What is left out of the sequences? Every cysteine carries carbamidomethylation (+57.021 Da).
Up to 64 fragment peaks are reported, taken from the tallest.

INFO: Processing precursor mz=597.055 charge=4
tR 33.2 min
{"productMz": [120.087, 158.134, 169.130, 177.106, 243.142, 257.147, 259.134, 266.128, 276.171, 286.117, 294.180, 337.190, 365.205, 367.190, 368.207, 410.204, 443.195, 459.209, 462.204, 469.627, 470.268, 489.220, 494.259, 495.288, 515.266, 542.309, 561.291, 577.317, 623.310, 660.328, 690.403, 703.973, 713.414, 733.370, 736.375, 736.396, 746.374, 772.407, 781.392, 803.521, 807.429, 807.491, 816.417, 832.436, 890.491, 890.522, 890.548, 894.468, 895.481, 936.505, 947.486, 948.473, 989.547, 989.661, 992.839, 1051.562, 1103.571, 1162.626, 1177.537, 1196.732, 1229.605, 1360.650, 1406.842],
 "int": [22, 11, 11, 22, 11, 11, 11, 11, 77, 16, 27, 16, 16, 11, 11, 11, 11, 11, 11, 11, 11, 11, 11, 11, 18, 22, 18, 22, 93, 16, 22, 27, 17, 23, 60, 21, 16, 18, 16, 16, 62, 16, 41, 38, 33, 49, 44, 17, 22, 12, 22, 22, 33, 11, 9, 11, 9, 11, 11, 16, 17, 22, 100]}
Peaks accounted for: 276.171 -> y2-H2O, 294.180 -> y2, 367.190 -> b6++, 368.207 -> b3, 494.259 -> y4, 515.266 -> b4, 623.310 -> y5, 733.370 -> b6, 736.396 -> y6, 746.374 -> b13++, 781.392 -> b14-NH3++, 807.429 -> y7, 816.417 -> b15-H2O++, 832.436 -> b7, 894.468 -> y8, 947.486 -> b8, 989.547 -> y9-H2O, 1360.650 -> b12-H2O
Sequence: RPNFFAVDKDTSLSAIEEAFK
Confidence: 0.99
Could also be: n/a
Elemental formula: C108H165N27O34
Share of listed intensity explained: 39%
Bond coverage: 11 of 20
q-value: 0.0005
From protein: V-type proton ATPase subunit F (X801_02707, A0A1S8X3X1)
Position in protein: 36-56
Neutral mass: 2384.191 Da
Order taken from the database: R1-N3, F5-A6, K9-L13, E18-A19, F20-K21

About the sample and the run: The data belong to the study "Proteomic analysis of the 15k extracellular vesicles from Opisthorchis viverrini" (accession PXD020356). Sample organism: Opisthorchis viverrini. The study characterises the proteome of the larger extracellular vesicles (microvesicles pelleting at 15,000 g) released by the liver fluke Opisthorchis viverrini. Vesicles were split into surface-exposed peptides, luminal cargo and membrane-associated proteins, and each fraction was analysed by LC-MS/MS. 15k EVs trypsin-shaved for surface peptides; sonicated to release cargo; pellet solubilised in Triton X-100/SDS for membrane proteins; SDS-PAGE in-gel digestion; Zip-Tip desalting; nanoLC C18 3-40% acetonitrile gradient; TripleTOF 6600 positive-mode IDA. The sample: material: extracellular vesicles pelleting at 15,000 g (microvesicles); extract: EV cargo (luminal) proteins. Digested with trypsin. MS/MS acquired on TripleTOF 6600.